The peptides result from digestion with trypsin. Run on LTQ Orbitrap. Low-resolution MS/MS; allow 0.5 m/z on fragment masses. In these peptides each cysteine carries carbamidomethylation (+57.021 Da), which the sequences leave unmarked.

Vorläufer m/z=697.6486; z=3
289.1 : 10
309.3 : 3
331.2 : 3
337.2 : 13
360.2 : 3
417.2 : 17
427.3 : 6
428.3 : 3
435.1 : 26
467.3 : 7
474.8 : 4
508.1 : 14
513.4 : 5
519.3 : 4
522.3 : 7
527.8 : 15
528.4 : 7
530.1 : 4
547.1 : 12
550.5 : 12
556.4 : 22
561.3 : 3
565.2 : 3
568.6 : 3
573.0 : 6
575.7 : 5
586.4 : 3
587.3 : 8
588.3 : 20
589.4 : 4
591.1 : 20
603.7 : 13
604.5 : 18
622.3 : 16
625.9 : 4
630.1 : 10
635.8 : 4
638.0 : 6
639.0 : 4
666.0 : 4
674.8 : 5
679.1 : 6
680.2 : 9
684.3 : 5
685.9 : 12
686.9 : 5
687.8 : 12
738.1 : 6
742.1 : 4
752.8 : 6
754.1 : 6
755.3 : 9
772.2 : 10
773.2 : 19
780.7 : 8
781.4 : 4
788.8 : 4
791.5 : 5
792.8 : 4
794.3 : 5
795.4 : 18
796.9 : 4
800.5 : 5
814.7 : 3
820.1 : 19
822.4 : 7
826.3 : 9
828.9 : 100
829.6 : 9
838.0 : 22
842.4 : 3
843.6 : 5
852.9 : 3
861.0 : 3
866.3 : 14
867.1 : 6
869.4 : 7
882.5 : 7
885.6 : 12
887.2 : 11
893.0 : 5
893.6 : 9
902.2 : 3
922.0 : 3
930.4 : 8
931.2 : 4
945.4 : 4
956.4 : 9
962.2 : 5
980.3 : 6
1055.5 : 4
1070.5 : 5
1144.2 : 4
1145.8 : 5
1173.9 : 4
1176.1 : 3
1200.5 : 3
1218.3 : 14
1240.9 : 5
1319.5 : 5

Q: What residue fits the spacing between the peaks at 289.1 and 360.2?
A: It works out to 71.1, which fits alanine (A) (residue mass 71.0).

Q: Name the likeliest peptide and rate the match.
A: AS[Phospho]PVPM[Oxidation]DVSGPGGAANGLGAGGR
How sure: firm

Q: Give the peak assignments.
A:
  289.1 y3+
  337.2 b4-H3PO4+
  360.2 y4+
  417.2 y5+
  435.1 b4+
  527.8 y13++
  556.4 y14++
  679.1 b6+
  772.2 y9+ or b17-H2O++
  780.7 y18++
  794.3 b7+
  795.4 b8-H3PO4+
  820.1 y19-H2O++
  826.3 y10-NH3+
  828.9 y19++
  838.0 b18++
  852.9 b20-H3PO4++
  866.3 b19++
  882.5 b9-H3PO4+
  980.3 b9+
  1319.5 b14+

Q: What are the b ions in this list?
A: b4, b6, b7, b9, b14, b18 and b19.